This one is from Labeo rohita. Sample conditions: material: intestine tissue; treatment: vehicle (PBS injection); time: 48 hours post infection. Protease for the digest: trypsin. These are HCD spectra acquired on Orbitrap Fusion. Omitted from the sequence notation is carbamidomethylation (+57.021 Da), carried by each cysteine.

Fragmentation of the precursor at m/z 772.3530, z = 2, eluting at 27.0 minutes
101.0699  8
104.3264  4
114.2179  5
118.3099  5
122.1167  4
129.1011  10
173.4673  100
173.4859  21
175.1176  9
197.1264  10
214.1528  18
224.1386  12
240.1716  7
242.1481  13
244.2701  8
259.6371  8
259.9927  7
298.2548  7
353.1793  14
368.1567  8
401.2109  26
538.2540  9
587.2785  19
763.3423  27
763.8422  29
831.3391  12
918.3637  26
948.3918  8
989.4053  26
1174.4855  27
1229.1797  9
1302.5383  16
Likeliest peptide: QLQGQASEDGEPER
ID confidence: high, 99%
Chemical formula: C61H98N20O27 | Monoisotopic mass: 1542.6910 Da | Bond coverage: 8 of 13 | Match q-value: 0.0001 | From protein: Coiled-coil domain-containing protein 12 (H4Q32_017827, A0ABQ8LXR3) | Position in protein: 26-39 | Organism: Labeo rohita | Neutral mass: 1542.691 Da
Fragment assignments:
  175.1176 y(1)
  401.2109 y(3)
  587.2785 y(5)
  831.3391 y(7)
  918.3637 y(8)
  989.4053 y(9)
  1174.4855 y(11)
  1302.5383 y(12)
  242.1481 b(2)
  224.1386 b(2)-18
  353.1793 b(3)-17
  538.2540 b(5)-17
  101.0699 a(1)
  214.1528 a(2)
  763.3423 precursor-18^2
  763.8422 precursor-17^2